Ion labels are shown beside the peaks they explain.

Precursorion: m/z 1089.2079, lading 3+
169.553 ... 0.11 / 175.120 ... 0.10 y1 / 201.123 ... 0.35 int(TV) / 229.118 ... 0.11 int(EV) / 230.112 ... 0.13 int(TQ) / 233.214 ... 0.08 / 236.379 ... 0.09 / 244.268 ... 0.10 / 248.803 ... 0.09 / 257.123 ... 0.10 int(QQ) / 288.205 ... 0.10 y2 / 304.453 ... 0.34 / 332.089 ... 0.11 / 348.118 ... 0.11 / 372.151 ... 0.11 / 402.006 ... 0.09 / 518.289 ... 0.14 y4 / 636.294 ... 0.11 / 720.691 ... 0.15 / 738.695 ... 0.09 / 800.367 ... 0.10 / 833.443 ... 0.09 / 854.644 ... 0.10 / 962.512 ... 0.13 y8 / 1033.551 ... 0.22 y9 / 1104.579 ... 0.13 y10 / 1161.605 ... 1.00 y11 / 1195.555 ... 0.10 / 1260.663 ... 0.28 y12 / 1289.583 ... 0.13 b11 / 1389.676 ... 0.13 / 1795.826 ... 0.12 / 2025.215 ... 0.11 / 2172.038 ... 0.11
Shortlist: {"WSQQIEESTTVVTTQSAEVGAAETTLTELR": "90%"}
PTMs: none; Formula: C138H225N37O54; Precursor mass error: +0.6 ppm; Explained intensity: 55%; Bond coverage: 9 of 29; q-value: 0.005; From protein: Keratin, type I cytoskeletal 18 (KRT18, P05783); Stretches of unproven order: W1-V11, V12-E18, E23-L26, T27-E28

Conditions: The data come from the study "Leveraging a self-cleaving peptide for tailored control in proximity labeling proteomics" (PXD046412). Organism: Homo sapiens. Experimental condition: material: cells; extract: streptavidin pull-down of biotinylated proteins. The protease here was trypsin. Instrument used: Q Exactive HF. Note that fragments of known charge are reported as if singly charged.